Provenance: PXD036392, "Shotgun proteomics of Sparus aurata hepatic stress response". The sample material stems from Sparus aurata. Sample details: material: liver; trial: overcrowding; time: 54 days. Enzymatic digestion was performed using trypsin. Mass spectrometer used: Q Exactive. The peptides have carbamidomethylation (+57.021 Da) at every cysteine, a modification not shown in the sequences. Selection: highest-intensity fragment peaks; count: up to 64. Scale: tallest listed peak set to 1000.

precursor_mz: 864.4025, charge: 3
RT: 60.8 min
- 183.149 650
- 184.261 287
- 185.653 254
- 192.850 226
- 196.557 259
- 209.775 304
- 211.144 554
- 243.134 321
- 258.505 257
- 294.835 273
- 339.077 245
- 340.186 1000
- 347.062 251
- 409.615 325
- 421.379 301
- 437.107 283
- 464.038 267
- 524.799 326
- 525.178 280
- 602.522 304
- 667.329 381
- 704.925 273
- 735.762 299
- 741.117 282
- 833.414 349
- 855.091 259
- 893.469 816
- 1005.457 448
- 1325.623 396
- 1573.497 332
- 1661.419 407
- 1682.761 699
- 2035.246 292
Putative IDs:
1. LEPLEPETPMETDSESGAASASSKK, fairly confident
Mods: none | Monoisotopic mass: 2590.1956 Da | Intensity explained: 33% | Bonds covered: 6 of 24 | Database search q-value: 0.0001 | From protein: Ubiquitin carboxyl-terminal hydrolase (USP14, A0A671Y160) | Protein positions: 215-239 | Species: Sparus aurata | Order not shown by the fragments: L1-E2, L4-E5, P6-T8, P9-E11, T12-E15, S16-K25
Labelled peaks: 243.134 is b2 | 340.186 is b3 | 667.329 is internal-PLEPET | 893.469 is y10 | 1005.457 is y20 2+ | 1325.623 is y14 | 1682.761 is y17